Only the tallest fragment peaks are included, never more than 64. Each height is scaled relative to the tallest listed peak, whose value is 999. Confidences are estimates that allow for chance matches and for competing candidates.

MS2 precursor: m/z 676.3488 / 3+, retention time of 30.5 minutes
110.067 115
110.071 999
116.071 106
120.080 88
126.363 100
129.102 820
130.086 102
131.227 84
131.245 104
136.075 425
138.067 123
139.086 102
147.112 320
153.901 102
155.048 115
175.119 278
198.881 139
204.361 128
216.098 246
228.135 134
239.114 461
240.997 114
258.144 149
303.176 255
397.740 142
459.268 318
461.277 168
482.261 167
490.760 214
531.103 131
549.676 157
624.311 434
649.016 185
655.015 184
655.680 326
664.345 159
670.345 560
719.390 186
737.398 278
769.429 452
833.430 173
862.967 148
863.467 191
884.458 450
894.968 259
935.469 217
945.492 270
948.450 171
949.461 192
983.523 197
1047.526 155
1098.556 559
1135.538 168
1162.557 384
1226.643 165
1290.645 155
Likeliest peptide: HTGTLNIKDVDMNIKGDR (prob. 99%)
Modifications: none; Calculated monoisotopic mass: 2026.0266 Da; Intensity explained: 38%; Bonds covered: 9 of 17; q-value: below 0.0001; Precursor neutral mass: 2026.025 Da; Stretches of unproven order: G3-N6, M12-D17
Interpreted peaks: immonium H (110.071); y(1) (175.119); b(2) (239.114); b(9)^2+ (490.760); b(6) (624.311); precursor-H2O^3+ (670.345); b(7)-H2O (719.390); b(7) (737.398); y(7) (833.430); y(16)^2+ (894.968); y(17)^2+ (945.492); y(8) (948.450); y(8) isotope (949.461); y(9) (1047.526); y(10) (1162.557); y(11) (1290.645)

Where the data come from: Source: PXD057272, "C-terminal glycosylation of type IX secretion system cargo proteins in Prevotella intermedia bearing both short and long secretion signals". The sample under study is from Prevotella intermedia ATCC 25611 = DSM 20706. Protease: trypsin. Instrument used: Orbitrap Fusion Lumos.